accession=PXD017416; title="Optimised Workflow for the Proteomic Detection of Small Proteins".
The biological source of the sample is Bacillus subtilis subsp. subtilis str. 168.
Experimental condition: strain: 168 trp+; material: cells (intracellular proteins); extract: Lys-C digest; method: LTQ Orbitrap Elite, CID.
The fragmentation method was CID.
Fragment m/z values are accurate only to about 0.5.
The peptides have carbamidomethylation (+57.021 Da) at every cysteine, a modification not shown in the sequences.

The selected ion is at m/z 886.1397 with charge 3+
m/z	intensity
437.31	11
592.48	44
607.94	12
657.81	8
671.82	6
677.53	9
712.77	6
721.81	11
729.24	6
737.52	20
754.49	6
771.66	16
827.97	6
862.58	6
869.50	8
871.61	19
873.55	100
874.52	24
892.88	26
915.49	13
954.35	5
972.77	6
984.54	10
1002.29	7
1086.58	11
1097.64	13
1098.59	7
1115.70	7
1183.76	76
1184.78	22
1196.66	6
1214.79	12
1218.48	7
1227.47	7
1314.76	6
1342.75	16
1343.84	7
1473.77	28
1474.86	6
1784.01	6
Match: ALNGMDSLLSIVQMPGGVPVATTSIGK
Conf.: highly likely
Calculated mass: 2655.3976 Da
Precursor error: -0.1 ppm
Bonds covered: 10 of 26
Protein: N5-carboxyaminoimidazole ribonucleotide mutase (purE, P12044)
Stretches of unproven order: A1-L9, P19-V20, A21-K27
Explained peaks:
437.31	11	y9++
592.48	44	y13++
607.94	12	b12++
657.81	8	y14++
671.82	6	b13++
677.53	9	y7
712.77	6	n/a
721.81	11	y15++
729.24	6	n/a
737.52	20	b14++
754.49	6	n/a
771.66	16	y16++
827.97	6	y17++
862.58	6	y18-H2O++
869.50	8	n/a
871.61	19	y18++
873.55	100	y9
874.52	24	y9 isotope
892.88	26	b18++
915.49	13	b9
954.35	5	n/a
972.77	6	y10
984.54	10	b10-H2O or y20++
1002.29	7	n/a
1086.58	11	y12
1097.64	13	b11-H2O
1098.59	7	n/a
1115.70	7	b11
1183.76	76	y13
1184.78	22	y13 isotope
1196.66	6	b12-H2O
1214.79	12	b12
1218.48	7	n/a
1227.47	7	n/a
1314.76	6	y14
1342.75	16	b13
1343.84	7	b13 isotope
1473.77	28	b14
1474.86	6	b14 isotope
1784.01	6	b18